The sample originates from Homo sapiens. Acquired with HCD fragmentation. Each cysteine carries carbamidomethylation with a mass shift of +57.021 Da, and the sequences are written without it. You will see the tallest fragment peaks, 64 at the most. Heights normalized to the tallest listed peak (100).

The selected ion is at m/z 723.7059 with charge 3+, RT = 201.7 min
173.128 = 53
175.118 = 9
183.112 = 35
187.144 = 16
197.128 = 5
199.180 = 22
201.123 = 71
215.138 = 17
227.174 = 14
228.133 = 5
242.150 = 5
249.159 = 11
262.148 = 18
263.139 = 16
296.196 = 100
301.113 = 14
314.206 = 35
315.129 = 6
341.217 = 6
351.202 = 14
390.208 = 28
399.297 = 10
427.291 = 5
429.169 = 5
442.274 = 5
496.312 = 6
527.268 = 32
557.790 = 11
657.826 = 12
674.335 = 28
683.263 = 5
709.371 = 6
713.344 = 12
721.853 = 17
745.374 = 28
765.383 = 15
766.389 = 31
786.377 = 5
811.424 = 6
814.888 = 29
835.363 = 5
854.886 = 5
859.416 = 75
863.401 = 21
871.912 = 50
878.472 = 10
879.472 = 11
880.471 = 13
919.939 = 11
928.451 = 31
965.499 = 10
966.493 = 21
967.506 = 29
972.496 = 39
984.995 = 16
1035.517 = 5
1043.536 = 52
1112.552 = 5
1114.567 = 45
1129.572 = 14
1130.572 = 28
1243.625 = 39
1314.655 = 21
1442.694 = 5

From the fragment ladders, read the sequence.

Neutral precursor mass: 2168.096 Da, from m/z 723.7059 at charge 3+.

y series, read from the C-terminus, beginning at water plus a proton (19.018):
y1 175.118: +156.100 = R
y2 262.148: +87.030 = S
y3 390.208: +128.060 = Q
y4 527.268: +137.060 = H
y5 674.335: +147.067 = F
y6 745.374: +71.039 = A
y7 859.416: +114.042 = N
y8 972.496: +113.080 = L/I
y9 1043.536: +71.040 = A
y10 1114.567: +71.031 = A
y11 1243.625: +129.058 = E
y12 1314.655: +71.030 = A
y13 1442.694: +128.039 = Q
From the final y ion to the full peptide (MH+): 726.41 = an open gap

b series read N-terminus first; origin at a proton (1.007):
b2 201.123: +200.116 = maybe L/I + S, or T + V; order not shown
b3 314.206: +113.083 = L/I
b4 427.291: +113.085 = L/I

Across the two ladders, b 427.291 to the complement of y 1442.694: 300.13 = maybe H + Y, or N + W; order not shown

Reading, N- to C-terminus: [gap 200.116]LL[gap 300.13]QAEAALNAFHQSR (unresolved stretches are given as masses). L = Leu or Ile.

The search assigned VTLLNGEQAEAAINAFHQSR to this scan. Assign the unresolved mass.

200.116: VT, 200.116 by calculation
300.13: NGE, 300.107 by calculation
The whole peptide comes to 2168.097 Da, against 2168.096 measured.

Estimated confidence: firm, 99%
Peak annotations:
175.118 → y1+
262.148 → y2+
390.208 → y3+
527.268 → y4+
674.335 → y5+
745.374 → y6+
859.416 → y7+
972.496 → y8+
1043.536 → y9+
1114.567 → y10+
557.790 → y10++
1243.625 → y11+
1314.655 → y12+
657.826 → y12++
1442.694 → y13+
721.853 → y13++
786.377 → y14++
814.888 → y15++
871.912 → y16++
928.451 → y17++
984.995 → y18++
1035.517 → y19++
201.123 → b2+
314.206 → b3+
427.291 → b4+
713.344 → y13-NH3++
863.401 → y16-NH3++
919.939 → y17-NH3++
183.112 → b2-H2O+
296.196 → b3-H2O+
173.128 → a2+
399.297 → a4+
187.144 → int TL-CO
197.128 → int TL-H2O
199.180 → int LL-CO
215.138 → int TL
227.174 → int LL
228.133 → int LN
301.113 → int NGE
315.129 → int GEQ
341.217 → int LLN
429.169 → int NGEQ